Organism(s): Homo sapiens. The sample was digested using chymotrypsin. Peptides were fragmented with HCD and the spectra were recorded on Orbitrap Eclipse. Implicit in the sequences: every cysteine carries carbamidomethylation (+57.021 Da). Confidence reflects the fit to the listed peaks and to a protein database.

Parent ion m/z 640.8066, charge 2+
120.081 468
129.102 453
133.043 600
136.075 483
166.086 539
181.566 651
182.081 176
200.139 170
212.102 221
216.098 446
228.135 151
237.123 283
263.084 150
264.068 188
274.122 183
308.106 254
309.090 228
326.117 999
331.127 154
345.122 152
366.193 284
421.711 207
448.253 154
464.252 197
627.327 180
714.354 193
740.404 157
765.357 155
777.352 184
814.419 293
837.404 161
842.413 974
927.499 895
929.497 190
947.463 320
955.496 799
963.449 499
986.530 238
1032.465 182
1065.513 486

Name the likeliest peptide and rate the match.
SQDLRNQICF
Estimated confidence: 99%

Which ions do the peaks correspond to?
y2 = 326.117, b7 = 842.413, a8 = 927.499, b8 = 955.496, imm. C(cam) = 133.043, y1 = 166.086, y8 = 1065.513, imm. F = 120.081, b2 = 216.098, a7 = 814.419, y2-H2O = 308.106, b7++ = 421.711, b6 = 714.354, y6 = 837.404, b3 = 331.127